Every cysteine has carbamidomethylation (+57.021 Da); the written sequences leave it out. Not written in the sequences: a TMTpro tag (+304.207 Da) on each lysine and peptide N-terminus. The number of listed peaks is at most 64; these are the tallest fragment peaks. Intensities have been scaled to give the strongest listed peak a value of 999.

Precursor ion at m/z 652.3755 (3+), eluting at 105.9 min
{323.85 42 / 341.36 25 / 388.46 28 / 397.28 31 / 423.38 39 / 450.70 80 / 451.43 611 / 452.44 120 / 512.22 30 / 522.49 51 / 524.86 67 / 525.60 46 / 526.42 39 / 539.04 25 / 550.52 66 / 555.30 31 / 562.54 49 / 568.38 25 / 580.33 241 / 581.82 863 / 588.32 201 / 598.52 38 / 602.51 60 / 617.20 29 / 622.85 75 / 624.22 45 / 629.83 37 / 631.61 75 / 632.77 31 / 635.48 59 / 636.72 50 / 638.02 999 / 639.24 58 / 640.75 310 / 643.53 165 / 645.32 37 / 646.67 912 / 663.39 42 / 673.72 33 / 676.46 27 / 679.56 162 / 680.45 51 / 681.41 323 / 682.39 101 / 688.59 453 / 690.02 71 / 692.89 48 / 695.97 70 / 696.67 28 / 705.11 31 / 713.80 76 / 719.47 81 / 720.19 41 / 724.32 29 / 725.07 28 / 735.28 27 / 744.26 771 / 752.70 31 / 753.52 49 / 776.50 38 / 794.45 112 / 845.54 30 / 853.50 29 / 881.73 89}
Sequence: ENCILNLLTEK
ID confidence: almost certain, 98%
Alternatives: n/a
Mods: only the fixed ones
Formula: C73[13C]14H149N17[15N]4O26S
Calculated monoisotopic mass: 1954.1054 Da
Precursor error: -0.4 ppm
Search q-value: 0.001
Organism: Homo sapiens
Peak identities:
638.02	b8^2
646.67	p-H2O^3
451.43	y1
688.59	b9^2
681.41	y3
580.33	y2
679.56	b9-H2O^2
452.44	y1 iso1
794.45	y4
682.39	y3 iso1

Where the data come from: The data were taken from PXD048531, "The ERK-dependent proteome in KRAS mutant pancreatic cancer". The biological source of the sample is Homo sapiens. The sample: material: cultured cells; health: pancreatic ductal adenocarcinoma (KRAS mutant); extract: total peptides (global proteome); multiplexed conditions: SCH772984 1 uM vs vehicle (DMSO), 1 h and 24 h; fraction: 15. Digestion of the proteins employed trypsin. Run on Orbitrap Fusion Lumos, fragmented with CID. Fragments were measured at unit resolution, so match them within 0.5 m/z.